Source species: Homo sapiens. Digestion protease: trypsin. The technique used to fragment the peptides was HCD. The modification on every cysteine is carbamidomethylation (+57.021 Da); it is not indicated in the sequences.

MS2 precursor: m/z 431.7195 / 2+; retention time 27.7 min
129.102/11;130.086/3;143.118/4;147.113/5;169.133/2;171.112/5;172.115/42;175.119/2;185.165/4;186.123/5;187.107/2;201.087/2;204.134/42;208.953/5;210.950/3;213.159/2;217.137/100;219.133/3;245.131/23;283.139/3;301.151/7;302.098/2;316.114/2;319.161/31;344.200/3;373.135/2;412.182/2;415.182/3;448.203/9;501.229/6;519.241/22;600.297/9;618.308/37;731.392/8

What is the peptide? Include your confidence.
MLVAEN[Deamidated]GK
P(correct): 99%

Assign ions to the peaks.
217.137 → a(2)
204.134 → y(2)
618.308 → y(6)
319.161 → y(3)
245.131 → b(2)
519.241 → y(5)
129.102 → y(1)-H2O
600.297 → y(6)-H2O
448.203 → y(4)
731.392 → y(7)
301.151 → y(3)-H2O
501.229 → y(5)-H2O
186.123 → y(2)-H2O
171.112 → VA internal
147.113 → y(1)
185.165 → LV-CO internal
143.118 → VA-CO internal
415.182 → VAEN[Deamidated] internal
130.086 → y(1)-NH3
344.200 → b(3)
187.107 → y(2)-NH3
316.114 → AEN[Deamidated] internal
201.087 → AE internal
213.159 → LV internal
302.098 → EN[Deamidated]G internal
373.135 → AEN[Deamidated]G internal